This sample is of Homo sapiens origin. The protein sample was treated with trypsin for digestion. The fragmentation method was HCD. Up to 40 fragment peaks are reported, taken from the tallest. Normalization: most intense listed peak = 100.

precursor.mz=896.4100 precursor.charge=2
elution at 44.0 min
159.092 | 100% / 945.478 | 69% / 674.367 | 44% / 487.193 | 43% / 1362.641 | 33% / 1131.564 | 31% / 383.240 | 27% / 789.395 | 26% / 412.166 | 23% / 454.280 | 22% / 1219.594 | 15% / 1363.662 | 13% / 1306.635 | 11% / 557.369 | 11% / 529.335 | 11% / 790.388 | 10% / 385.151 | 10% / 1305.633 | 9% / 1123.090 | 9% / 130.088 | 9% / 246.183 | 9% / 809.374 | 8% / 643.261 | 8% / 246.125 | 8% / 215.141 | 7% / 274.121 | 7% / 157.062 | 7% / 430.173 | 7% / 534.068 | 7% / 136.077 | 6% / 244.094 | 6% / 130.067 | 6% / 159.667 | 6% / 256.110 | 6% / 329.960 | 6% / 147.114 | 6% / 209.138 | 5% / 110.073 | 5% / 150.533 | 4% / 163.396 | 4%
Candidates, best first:
1. [Acetyl]-NSWGSSWGVDGYAHVK - 0.99
Modifications: acetylation on the N-terminus | Precursor mass error: +2.3 ppm | Backbone bonds with an ion: 12 of 15 | Protein match: Cathepsin O (CTSO, P43234) | Species: Homo sapiens | Stretches of unproven order: G8-V9, G11-Y12
Labelled peaks:
ion	m/z
imm. H	110.073
y1-NH3	130.088
imm. Y	136.077
y1	147.114
b1	157.062
imm. W	159.092
b2	244.094
internal SW-CO	246.125
y2	246.183
internal SW-H2O	256.110
internal SW	274.121
y3	383.240
b3-H2O	412.166
b3	430.173
y4	454.280
b4	487.193
b6-H2O	643.261
y6	674.367
y7	789.395
y15-H2O²⁺	809.374
y9	945.478
y10	1131.564
y12	1305.633
y12 isotope	1306.635
y13	1362.641